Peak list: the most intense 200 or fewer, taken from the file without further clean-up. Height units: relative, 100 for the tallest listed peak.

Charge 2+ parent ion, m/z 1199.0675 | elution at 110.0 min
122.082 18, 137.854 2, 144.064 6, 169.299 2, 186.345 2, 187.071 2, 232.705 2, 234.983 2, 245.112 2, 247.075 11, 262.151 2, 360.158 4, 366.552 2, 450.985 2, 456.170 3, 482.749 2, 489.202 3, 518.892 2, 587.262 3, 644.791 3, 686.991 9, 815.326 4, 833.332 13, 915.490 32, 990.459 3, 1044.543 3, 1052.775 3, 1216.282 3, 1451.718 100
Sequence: DMIESGEALPYFEPENTVISR
Posterior probability: 90%
Lower-ranked matches: none close
Mods: none
Elemental formula: C105H161N25O37S
Mass error: -0.1 ppm
Matched intensity: 70%
Source protein: leucine--tRNA ligase (GSPATT00004878001, A0BIY8)
Residues: 451-471
Taxon: Paramecium tetraurelia
Measured neutral mass: 2396.120 Da
Peak labels: 262.151 (y2+), 915.490 (y8+), 1451.718 (y12+), 247.075 (b2+), 360.158 (b3+), 489.202 (b4+), 833.332 (b8+), 815.326 (b8-H2O+), 187.071 (internal GE)

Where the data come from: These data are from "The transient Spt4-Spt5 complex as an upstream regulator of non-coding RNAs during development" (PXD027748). The sample analysed here came from Paramecium tetraurelia. Conditions of this sample: material: whole-cell extract; time: beginning of sexual cycle (meiosis); medium: WGP medium, then starved; extract: anti-FLAG immunoprecipitate. The enzyme used for digestion was trypsin. Instrument | Q Exactive.